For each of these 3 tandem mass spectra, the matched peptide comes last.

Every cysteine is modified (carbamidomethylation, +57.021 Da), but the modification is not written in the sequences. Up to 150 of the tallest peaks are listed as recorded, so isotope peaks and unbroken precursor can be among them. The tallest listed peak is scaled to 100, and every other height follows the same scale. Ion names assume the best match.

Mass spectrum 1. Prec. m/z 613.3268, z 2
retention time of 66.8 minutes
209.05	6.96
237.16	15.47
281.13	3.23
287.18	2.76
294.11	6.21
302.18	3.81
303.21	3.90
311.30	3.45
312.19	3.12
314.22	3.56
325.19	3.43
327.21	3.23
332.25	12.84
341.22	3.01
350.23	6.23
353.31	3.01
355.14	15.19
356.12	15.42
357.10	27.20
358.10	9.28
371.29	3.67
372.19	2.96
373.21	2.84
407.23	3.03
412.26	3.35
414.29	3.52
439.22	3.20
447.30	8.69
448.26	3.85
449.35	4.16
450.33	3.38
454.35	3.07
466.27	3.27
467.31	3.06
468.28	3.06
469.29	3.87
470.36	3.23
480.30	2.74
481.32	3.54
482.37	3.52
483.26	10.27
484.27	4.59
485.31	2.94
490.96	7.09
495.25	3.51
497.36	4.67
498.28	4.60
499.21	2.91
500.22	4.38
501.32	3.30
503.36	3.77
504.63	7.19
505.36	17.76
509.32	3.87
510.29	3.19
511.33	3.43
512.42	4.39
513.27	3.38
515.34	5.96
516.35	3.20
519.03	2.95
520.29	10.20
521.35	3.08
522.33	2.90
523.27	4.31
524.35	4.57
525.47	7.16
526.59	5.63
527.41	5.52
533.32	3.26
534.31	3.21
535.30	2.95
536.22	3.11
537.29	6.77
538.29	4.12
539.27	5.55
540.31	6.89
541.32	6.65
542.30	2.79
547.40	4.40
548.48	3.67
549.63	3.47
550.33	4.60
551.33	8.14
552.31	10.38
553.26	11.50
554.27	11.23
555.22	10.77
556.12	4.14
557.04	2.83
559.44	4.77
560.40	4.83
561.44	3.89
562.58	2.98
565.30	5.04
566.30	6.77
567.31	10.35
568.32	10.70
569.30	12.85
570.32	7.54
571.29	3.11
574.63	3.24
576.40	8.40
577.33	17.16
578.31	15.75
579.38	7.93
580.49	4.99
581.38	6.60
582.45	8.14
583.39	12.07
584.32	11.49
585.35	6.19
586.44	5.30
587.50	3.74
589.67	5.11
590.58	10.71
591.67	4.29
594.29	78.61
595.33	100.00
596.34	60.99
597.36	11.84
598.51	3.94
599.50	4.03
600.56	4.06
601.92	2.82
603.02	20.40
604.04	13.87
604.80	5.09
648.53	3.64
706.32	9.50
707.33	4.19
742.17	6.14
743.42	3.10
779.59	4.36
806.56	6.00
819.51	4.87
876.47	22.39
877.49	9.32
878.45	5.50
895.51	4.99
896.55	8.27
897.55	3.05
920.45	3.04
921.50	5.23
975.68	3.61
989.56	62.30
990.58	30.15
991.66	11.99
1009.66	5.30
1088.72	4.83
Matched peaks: y9 (989.56) | y9 13C (990.58) | y8 (876.47) | b2 (237.16) | b3-H2O (332.25) | b5 (520.29) | y6 (706.32) | y8 13C (877.49) | y4 (447.30) | b3 (350.23) | y6 13C (707.33) | y2 (303.21) | b5 13C (521.35) | b4 (407.23)
Peptide: HVIGLQMGSNR(+14.02), 0.85
Elemental formula: C51H88N18O15S | Monoisotopic mass: 1224.6397 Da | Mass error: -0.6 ppm | Share of listed intensity explained: 16% | Source protein: Transgelin (TAGLN, Q01995) | Location: 173-183

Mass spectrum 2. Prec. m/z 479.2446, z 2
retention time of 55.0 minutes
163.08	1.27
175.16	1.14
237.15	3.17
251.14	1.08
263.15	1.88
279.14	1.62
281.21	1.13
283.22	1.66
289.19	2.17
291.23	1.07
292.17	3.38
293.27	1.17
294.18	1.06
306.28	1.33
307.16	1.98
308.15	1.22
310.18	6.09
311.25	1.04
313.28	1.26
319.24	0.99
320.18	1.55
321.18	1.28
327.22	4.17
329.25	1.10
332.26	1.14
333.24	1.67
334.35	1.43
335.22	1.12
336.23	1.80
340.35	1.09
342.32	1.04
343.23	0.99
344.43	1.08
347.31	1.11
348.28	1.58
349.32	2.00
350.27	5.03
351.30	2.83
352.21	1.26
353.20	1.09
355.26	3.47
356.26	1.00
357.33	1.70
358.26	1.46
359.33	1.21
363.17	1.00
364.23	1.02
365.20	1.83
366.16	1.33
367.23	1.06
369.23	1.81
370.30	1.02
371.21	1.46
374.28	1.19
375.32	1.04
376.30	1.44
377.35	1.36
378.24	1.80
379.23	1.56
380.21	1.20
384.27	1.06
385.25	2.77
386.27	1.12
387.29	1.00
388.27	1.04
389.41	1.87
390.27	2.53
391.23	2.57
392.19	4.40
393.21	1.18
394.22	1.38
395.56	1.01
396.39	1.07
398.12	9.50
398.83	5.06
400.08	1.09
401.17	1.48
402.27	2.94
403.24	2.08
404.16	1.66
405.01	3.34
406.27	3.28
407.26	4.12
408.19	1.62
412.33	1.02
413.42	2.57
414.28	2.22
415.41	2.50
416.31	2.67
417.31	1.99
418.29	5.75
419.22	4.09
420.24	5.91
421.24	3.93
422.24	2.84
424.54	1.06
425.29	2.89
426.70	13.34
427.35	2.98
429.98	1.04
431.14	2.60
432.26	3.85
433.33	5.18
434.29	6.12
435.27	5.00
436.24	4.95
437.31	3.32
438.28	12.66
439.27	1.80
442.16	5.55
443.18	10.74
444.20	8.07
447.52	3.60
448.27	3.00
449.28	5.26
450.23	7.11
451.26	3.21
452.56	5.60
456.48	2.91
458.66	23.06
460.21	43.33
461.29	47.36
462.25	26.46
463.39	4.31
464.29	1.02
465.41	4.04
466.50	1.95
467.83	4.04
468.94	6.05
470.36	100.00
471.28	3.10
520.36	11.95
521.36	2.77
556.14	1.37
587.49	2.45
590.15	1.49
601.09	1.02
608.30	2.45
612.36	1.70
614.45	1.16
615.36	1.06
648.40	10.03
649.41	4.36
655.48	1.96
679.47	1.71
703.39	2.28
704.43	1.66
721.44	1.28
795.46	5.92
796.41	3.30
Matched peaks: prec-H2O 2+ (470.36) | b8 2+ (426.70) | y4 (438.28) | b5 (520.36) | b6 (648.40) | y3 (310.18) | b7 (795.46) | y4-H2O (420.24) | b3 (350.27) | b6 13C (649.41) | b4 (407.26) | y3-H2O (292.17) | b7 13C (796.41) | b2 (237.15) | b5 13C (521.36) | y6 (608.30) | y7-H2O (703.39) | y4 13C (439.27)
Peptide: HVIGLQM(+15.99)GS, 0.99
Elemental formula: C40H68N12O13S | Monoisotopic mass: 956.4750 Da | Mass error: -0.3 ppm | Share of listed intensity explained: 31% | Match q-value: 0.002 | Source protein: Transgelin (TAGLN, Q01995) | Location: 173-181

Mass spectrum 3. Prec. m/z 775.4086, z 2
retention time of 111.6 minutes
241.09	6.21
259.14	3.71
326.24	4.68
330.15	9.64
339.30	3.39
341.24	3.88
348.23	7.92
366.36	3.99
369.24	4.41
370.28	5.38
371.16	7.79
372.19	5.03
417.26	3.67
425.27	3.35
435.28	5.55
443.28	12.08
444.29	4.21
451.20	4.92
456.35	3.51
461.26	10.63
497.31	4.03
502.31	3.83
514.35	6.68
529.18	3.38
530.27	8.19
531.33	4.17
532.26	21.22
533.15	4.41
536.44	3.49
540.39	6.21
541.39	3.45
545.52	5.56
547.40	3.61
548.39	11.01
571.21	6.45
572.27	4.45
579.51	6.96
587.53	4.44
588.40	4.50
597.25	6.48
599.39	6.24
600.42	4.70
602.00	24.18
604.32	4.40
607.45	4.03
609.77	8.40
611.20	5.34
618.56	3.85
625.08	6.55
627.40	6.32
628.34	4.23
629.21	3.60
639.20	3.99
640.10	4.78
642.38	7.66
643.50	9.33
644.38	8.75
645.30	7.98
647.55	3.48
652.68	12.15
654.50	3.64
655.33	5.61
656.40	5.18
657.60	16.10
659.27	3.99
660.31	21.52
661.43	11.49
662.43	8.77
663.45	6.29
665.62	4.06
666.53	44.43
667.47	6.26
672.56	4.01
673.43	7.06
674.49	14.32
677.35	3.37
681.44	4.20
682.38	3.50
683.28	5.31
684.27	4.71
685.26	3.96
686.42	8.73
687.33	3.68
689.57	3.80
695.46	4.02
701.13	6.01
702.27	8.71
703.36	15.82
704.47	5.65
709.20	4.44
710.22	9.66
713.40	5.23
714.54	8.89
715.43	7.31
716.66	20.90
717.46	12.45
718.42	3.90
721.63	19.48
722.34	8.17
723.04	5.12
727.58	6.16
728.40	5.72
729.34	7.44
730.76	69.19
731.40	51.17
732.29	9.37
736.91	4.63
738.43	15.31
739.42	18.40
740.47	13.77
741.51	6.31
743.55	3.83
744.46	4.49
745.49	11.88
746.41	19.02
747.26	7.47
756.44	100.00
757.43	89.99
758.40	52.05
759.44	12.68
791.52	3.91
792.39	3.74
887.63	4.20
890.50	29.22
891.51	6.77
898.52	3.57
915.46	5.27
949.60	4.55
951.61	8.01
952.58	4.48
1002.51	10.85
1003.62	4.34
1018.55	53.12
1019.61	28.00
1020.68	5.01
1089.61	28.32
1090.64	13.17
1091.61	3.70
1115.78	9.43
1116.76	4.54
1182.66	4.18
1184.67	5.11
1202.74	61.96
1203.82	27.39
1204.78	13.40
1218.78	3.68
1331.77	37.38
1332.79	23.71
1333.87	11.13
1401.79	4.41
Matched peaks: b13 2+ (730.76) | b11 (1202.74) | b9 (1018.55) | b12 2+ (666.53) | b12 (1331.77) | b8 (890.50) | b10 (1089.61) | b9 13C (1019.61) | b11 13C (1203.82) | b11 2+ (602.00) | b12 13C (1332.79) | y6 (660.31) | y5 (532.26) | y12-H2O 2+ (674.49) | b10 13C (1090.64) | y7 (759.44) | y4-H2O (443.28) | y6 13C (661.43) | b5 (548.39) | y9 (1002.51) | y4 (461.26) | y3-H2O (330.15) | b5-H2O (530.27) | y3 (348.23) | b8 13C (891.51) | b4 (435.28) | b11-H2O (1184.67) | y5 13C (533.15) | y9 13C (1003.62) | b7 (791.52) | b4-H2O (417.26)
Peptide: LASYLDKVQALEEA, 0.99
Elemental formula: C69H112N16O24 | Monoisotopic mass: 1548.8035 Da | Mass error: -0.6 ppm | Share of listed intensity explained: 38% | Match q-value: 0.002 | Source protein: Keratin, type I cytoskeletal 9 (KRT9, P35527) | Location: 164-177

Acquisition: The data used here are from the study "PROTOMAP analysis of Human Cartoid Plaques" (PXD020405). This one is from Homo sapiens. Protein digestion was performed with trypsin. Frag. method: CID. Low-resolution MS/MS; allow 0.5 m/z on fragment masses.